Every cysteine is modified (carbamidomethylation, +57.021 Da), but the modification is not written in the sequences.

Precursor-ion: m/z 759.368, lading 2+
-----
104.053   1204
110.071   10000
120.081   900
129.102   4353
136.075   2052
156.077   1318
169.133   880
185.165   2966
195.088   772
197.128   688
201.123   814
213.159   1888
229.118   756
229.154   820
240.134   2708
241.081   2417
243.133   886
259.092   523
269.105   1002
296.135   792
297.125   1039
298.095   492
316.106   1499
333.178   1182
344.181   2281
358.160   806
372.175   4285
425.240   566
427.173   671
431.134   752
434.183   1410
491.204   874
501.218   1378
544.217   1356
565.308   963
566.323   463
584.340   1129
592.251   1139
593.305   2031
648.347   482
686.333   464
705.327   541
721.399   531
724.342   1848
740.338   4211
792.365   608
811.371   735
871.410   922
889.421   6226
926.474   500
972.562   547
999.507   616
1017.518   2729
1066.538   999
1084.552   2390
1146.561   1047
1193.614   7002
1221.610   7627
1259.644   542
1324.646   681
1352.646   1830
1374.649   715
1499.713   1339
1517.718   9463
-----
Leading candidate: (+42.01)-TDLEKPSITGHMF
Assignment confidence: 99%
Modified residues: acetylation on the N-terminus; Matched intensity: 69%; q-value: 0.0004; Neutral mass: 1516.721 Da; Stretches of unproven order: none
Identified fragments: [(110.071, "immonium H"), (1517.718, "precursor"), (1221.610, "b11"), (1193.614, "a11"), (889.421, "y8"), (372.175, "b3"), (1017.518, "y9"), (241.081, "b2-H2O"), (1084.552, "b10"), (344.181, "a3"), (593.305, "internal PSITGH"), (1352.646, "b12"), (434.183, "y3"), (501.218, "b4"), (104.053, "immonium M"), (592.251, "y5"), (1146.561, "y10"), (297.125, "y2"), (269.105, "internal HM"), (1066.538, "b10-H2O"), (871.410, "y8-H2O"), (120.081, "immonium F"), (243.133, "internal LE"), (491.204, "y4"), (201.123, "internal SI"), (358.160, "internal DLE"), (296.135, "internal TGH"), (195.088, "internal GH"), (229.118, "internal DL"), (1374.649, "y12"), (1324.646, "a12"), (427.173, "internal TGHM"), (999.507, "y9-H2O"), (792.365, "y7"), (1259.644, "y11"), (705.327, "y6"), (259.092, "b2"), (926.474, "b8")]
Likely also present: VIILNHPGQISAGYAPVLDCH (3+), giving y1 156.077, b2 213.159, y2 316.106, y3 431.134, y4 544.217, y6 740.338, y7 811.371, b9 972.562

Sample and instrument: The sample material stems from Mus musculus. FACS-sorted cells or tissue homogenised in 6 M guanidine HCl, 80% acetonitrile precipitation, HLB µElution SPE, reduction and alkylation; nano-flow LC-MS/MS on Q Exactive Plus, data-dependent acquisition, PEAKS identification. The peptides under study were measured in the absence of a protease digestion step.